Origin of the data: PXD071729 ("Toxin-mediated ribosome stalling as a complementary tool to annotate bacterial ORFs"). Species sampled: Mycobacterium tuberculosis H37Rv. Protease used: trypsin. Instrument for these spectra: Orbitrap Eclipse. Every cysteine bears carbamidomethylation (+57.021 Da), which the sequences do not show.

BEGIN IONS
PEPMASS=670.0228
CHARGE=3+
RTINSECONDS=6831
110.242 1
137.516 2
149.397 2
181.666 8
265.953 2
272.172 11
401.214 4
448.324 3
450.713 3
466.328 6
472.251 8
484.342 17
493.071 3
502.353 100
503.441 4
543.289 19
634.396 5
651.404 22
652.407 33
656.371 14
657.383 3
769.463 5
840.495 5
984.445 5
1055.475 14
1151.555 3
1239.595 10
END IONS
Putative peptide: GPGLNPFGDEALALLAAEPR - 0.90
Modified residues: none; Monoisotopic mass: 2007.0425 Da; Explained intensity: 30%; Bond coverage: 9 of 19; Protein: Conserved protein (Rv1025, P96375); Location: 125-144; Protein's organism: Mycobacterium tuberculosis; Measured neutral mass: 2007.047 Da; Order not shown by the fragments: G1-E10, P19-R20
Explained peaks: y5 at 543.289; b11 at 1055.475; y6 at 656.371; y2 at 272.172; b13 at 1239.595; y4 at 472.251; b10 at 984.445; y7 at 769.463; y8 at 840.495; y3 at 401.214